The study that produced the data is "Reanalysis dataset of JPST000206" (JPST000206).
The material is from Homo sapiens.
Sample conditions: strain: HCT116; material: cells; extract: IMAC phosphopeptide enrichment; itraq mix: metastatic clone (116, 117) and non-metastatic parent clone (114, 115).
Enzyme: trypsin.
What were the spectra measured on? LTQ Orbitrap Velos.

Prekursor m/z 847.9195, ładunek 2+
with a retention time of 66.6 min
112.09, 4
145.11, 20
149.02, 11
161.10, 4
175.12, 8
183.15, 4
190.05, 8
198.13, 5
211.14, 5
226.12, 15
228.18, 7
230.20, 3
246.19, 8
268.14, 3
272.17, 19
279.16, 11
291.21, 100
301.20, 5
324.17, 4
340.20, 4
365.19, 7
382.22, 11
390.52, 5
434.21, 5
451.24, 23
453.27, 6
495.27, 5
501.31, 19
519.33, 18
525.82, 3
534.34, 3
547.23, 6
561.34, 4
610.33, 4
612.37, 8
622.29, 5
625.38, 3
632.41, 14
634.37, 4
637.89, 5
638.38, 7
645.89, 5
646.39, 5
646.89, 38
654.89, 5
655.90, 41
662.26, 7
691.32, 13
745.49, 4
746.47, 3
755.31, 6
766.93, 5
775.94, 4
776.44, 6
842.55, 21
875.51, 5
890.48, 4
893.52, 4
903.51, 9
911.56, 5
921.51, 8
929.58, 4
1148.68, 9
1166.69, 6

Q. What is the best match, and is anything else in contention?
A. (+42.01)-M(+15.99)DPQRS(+79.97)PLLEVK(+144.10)
Match confidence: 99%
Also possible: none in contention

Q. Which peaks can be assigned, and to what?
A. 112.09 is imm(R-NH3) | 145.11 is cleaved tag | 190.05 is b1 | 291.21 is y1 | 382.22 is PQR internal | 453.27 is PLLE internal | 501.31 is y3-H2O | 519.33 is y3 | 534.34 is y8-H3PO4^2 | 622.29 is b5-CH4SO | 632.41 is y4 | 646.89 is y10-H3PO4^2 | 745.49 is y5 | 755.31 is b6-H3PO4 | 842.55 is y6 | 911.56 is y7-H3PO4